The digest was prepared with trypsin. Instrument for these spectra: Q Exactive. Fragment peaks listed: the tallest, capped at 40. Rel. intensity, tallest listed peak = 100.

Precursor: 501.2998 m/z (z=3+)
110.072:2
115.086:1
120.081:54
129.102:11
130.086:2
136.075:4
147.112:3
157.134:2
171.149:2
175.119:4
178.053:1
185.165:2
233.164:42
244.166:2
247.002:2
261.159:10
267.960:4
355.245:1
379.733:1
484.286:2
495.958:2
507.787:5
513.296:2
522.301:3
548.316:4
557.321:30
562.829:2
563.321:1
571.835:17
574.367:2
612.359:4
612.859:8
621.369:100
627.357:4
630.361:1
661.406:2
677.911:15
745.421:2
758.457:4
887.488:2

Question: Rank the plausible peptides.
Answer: FIVVREPSGTLRK, probability 99%

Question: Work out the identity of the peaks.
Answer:
147.11 y1 +K
574.37 y5
758.46 y7 +PS
379.73 y7 2+
887.49 y8 +E
522.30 y9 2+ +R
571.84 y10 2+ +V
621.37 y11 2+ +V
677.91 y12 2+ +I
261.16 b2 +FI
129.10 y1-H2O
130.09 y1-NH3
513.30 y9-H2O 2+
562.83 y10-H2O 2+
563.32 y10-NH3 2+
612.36 y11-H2O 2+
612.86 y11-NH3 2+
233.16 a2
355.25 internal-VVR
484.29 internal-VVRE
120.08 Imm-F

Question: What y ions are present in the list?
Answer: y1, y5, y7, y8, y9, y10, y11 and y12.

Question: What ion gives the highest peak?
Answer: m/z 621.369 = y11 2+; the last 11 residues (VVREPSGTLRK), charge 2+.

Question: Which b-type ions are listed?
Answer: b2.